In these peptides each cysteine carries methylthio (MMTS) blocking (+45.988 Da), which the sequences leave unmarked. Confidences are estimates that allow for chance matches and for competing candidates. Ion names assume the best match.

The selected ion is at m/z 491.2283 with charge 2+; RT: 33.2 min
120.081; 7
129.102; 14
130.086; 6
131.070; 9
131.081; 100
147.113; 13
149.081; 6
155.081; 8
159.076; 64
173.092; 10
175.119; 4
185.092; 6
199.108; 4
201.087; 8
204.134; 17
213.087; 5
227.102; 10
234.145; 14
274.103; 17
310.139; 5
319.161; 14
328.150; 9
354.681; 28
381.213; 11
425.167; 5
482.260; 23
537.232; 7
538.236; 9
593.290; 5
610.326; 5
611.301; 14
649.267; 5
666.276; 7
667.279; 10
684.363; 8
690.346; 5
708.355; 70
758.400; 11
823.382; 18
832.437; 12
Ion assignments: 120.08 (F immonium), 129.10 (y1-18), 130.09 (y1-17), 131.08 (a2), 147.11 (y1), 159.08 (b2), 185.09 (internal DP-28), 199.11 (internal PE-28), 213.09 (internal DP), 227.10 (internal PE), 234.15 (y2), 274.10 (b3), 310.14 (internal PET-18), 328.15 (internal PET), 354.68 (y6^2), 381.21 (y3), 482.26 (y4), 593.29 (y5-18), 611.30 (y5), 690.35 (y6-18), 708.36 (y6), 823.38 (y7)
Sequence: SADPETFSK
How sure: 99%
Modified residues: none
Theoretical neutral mass: 980.4451 Da
Precursor error: -3.1 ppm
Explained intensity: 74%
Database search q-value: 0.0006
Protein's organism: Marchantia polymorpha
Precursor neutral mass: 980.442 Da

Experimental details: Organism: Marchantia polymorpha. Digestion: trypsin. Spectra were acquired by HCD fragmentation; the instrument was Orbitrap Exploris 480.